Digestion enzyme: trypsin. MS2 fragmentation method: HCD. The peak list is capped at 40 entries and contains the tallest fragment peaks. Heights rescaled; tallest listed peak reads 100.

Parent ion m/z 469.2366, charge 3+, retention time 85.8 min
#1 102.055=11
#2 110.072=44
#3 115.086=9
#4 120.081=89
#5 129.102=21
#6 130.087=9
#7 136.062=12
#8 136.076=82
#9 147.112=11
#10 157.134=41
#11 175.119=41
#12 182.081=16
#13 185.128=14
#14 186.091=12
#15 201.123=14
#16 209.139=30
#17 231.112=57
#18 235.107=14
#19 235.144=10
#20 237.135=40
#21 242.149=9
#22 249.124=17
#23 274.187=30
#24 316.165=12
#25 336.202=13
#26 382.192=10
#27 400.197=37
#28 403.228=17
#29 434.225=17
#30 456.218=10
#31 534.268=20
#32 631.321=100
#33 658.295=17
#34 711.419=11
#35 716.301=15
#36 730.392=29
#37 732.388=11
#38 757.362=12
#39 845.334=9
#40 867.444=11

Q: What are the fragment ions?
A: 175.119 [y1] | 274.187 [y2] | 403.228 [y3] | 534.268 [y4] | 631.321 [y5] | 316.165 [y5(2+)] | 730.392 [y6] | 867.444 [y7] | 434.225 [y7(2+)] | 658.295 [b5-H2O] | 757.362 [b6-H2O] | 102.055 [a1] | 249.124 [a2] | 209.139 [internal-VH-CO] | 237.135 [internal-VH] | 336.202 [internal-VHV] | 400.197 [internal-YVH] | 110.072 [H immonium] | 120.081 [F immonium] | 136.076 [Y immonium]

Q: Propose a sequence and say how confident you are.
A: EFYVHVPMEVR
Reliability: 99%